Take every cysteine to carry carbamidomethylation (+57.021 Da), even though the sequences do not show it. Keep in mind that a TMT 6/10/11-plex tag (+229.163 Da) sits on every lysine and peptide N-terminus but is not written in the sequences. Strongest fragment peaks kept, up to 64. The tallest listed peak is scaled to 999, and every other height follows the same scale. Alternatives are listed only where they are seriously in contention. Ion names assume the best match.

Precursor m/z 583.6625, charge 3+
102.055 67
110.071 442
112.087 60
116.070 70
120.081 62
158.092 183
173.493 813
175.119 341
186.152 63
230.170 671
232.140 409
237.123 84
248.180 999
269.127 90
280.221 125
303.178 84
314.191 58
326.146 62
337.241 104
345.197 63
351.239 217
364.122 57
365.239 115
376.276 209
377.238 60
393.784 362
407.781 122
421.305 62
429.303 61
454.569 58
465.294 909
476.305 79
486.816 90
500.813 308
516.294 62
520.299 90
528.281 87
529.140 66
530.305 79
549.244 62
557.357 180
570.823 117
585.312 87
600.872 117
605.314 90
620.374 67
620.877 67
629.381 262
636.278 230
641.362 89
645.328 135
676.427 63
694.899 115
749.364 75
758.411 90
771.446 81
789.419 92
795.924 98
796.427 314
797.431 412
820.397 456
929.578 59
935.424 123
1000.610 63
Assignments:
| m/z | ion |
|---|---|
| 175.12 | y1 |
| 232.14 | y2 |
| 549.24 | y5 |
| 636.28 | y6 |
| 749.36 | y7 |
| 820.40 | y8 |
| 935.42 | y9 |
| 351.24 | b2^2+ |
| 407.78 | b3^2+ |
| 929.58 | b4 |
| 465.29 | b4^2+ |
| 1000.61 | b5 |
| 500.81 | b5^2+ |
| 557.36 | b6^2+ |
| 600.87 | b7^2+ |
| 629.38 | b8^2+ |
| 694.90 | b9^2+ |
| 158.09 | y1-NH3 |
| 620.37 | b8-H2O^2+ |
| 102.06 | immonium E |
| 112.09 | immonium R-NH3 |
| 230.17 | tag ion |
| 620.88 | b8-H2O^2+ isotope |
Suggested sequence: KNIDALSGMEGR - confident, 99%
Mods: only the fixed ones; Chemical formula: C68[13C]8H131N19[15N]2O23S; Mass error: +0.0 ppm; Observed mass: 1747.966 Da; Residues whose order the peaks leave open: K1-N2

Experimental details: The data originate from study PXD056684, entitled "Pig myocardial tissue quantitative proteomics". Origin (species): Sus scrofa domesticus. Sample details: strain: Large White; material: myocardial tissue. The protein sample was treated with trypsin for digestion. The spectra come from Orbitrap Fusion, and fragmentation was by HCD.